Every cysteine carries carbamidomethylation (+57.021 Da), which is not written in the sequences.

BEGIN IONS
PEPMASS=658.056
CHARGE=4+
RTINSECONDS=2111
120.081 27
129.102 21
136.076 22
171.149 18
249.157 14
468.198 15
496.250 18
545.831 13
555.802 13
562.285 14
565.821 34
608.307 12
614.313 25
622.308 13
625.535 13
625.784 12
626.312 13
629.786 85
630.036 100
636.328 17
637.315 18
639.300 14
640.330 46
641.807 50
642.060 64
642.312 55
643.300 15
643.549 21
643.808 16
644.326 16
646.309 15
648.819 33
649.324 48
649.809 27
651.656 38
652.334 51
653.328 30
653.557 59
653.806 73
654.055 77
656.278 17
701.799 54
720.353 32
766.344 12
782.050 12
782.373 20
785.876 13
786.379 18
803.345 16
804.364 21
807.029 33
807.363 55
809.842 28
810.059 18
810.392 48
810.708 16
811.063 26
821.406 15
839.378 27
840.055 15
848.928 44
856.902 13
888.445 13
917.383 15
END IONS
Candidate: LPSLNKDGSVSEPDMAANFCPDHK - 90%
Formula: C111H173N31O39S2; Bonds covered: 11 of 23; Measured neutral mass: 2628.195 Da
Annotation:
| m/z | ion |
|---|---|
| 630.036 | y23(4+) isotope |
| 629.786 | y23(4+) |
| 654.055 | p-17(4+) isotope |
| 653.806 | p-17(4+) |
| 653.557 | p-18(4+) |
| 807.363 | y22(3+) isotope |
| 701.799 | y12(2+) |
| 807.029 | y22(3+) |
| 720.353 | b14(2+) |
| 809.842 | y14(2+) |
| 839.378 | y23(3+) |
| 120.081 | immonium F |
| 614.313 | b12(2+) |
| 129.102 | y1-18 |
| 786.379 | b15(2+) isotope |
| 496.250 | y4 |
| 656.278 | y5 |
| 803.345 | y6 |
| 468.198 | y12(3+) |
| 821.406 | b16(2+) |
| 917.383 | y7 |
| 785.876 | b15(2+) |
| 856.902 | b17(2+) |

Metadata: Sample details: run type: standard. Method used for fragmentation: HCD. These are synthetic peptides, not a digest.